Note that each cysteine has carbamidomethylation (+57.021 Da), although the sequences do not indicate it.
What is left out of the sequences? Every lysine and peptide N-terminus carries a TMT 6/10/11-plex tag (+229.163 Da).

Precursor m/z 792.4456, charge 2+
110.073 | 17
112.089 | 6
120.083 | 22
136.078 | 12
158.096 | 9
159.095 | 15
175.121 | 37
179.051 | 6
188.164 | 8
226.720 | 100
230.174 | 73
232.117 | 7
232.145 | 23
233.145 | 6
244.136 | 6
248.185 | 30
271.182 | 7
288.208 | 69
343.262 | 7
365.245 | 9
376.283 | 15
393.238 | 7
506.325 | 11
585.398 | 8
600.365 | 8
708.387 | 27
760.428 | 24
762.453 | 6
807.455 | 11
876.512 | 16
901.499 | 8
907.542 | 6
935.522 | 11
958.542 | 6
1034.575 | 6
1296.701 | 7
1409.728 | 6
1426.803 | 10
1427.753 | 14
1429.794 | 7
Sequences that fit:
1) YLSDVQVFDLR (prob. 99%)
Modifications: only the fixed ones | Elemental formula: C70[13C]4H115N16[15N]O21 | Error: +13.2 ppm | Backbone bonds with an ion: 8 of 10 | Stretches of unproven order: S3-D4, F8-D9
Identified fragments:
230.17	intact tag
288.21	y2
175.12	y1
708.39	b4
120.08	Imm-F
876.51	y7
136.08	Imm-Y
807.46	b5
506.33	b2
935.52	b6
158.10	y1-17
365.25	a1
271.18	y2-17
393.24	b1
1296.70	b9
112.09	Imm-R-17
1034.58	b7

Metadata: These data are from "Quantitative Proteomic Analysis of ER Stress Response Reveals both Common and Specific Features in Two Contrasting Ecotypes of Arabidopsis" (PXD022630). The sample material stems from Arabidopsis thaliana. The study compares the proteome response to endoplasmic reticulum stress, induced by tunicamycin, in seedlings of two Arabidopsis ecotypes (Col and Ler) differing in stress sensitivity, with a bzip28 bzip60 double mutant in the Col background as a further control. Untreated and treated seedlings were analysed in three biological replicates using TMT isobaric labelling, so each run holds a mix of conditions. Proteolysis was carried out with trypsin. Spectra were acquired by HCD fragmentation; the instrument was Q Exactive.